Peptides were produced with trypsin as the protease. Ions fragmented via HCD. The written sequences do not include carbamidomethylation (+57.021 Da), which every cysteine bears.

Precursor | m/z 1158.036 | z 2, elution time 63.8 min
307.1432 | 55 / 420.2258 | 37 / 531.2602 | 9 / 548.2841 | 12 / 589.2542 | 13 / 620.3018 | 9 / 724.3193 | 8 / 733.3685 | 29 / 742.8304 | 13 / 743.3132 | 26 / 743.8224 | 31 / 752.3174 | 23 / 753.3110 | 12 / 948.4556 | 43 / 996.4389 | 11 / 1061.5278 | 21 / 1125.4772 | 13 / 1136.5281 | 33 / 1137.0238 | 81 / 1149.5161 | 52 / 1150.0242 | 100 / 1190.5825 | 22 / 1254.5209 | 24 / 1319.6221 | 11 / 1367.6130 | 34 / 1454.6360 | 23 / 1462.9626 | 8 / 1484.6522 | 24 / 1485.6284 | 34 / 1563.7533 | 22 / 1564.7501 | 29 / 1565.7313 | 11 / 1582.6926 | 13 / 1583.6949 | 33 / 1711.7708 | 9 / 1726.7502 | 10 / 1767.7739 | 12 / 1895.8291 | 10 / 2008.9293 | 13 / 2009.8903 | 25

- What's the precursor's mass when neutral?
  2314.057 Da, obtained as 2 × (m/z − 1.00728).

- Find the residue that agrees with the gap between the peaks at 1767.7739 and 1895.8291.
  Observed 128.0552, residue mass 128.0586, matched to glutamine (Q).

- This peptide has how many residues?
  The peptide is 18 residues long.

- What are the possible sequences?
  (+43.01)-CTQRYPFEELSQGQQLCK 99%

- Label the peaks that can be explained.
  - 307.1432: y(2)+
- 420.2258: y(3)+
- 531.2602: y(4)-NH3+
- 548.2841: y(4)+
- 589.2542: b(4)+
- 724.3193: a(5)+
- 733.3685: y(6)+
- 752.3174: b(5)+
- 948.4556: y(8)+
- 996.4389: b(7)+
- 1061.5278: y(9)+
- 1125.4772: b(8)+
- 1149.5161: parent-NH3++
- 1150.0242: parent-NH3++ M+1
- 1190.5825: y(10)+
- 1254.5209: b(9)+
- 1319.6221: y(11)+
- 1367.6130: b(10)+
- 1454.6360: b(11)+
- 1563.7533: y(13)+
- 1564.7501: y(13)+ M+1
- 1582.6926: b(12)+
- 1767.7739: b(14)+
- 1895.8291: b(15)+
- 2008.9293: b(16)+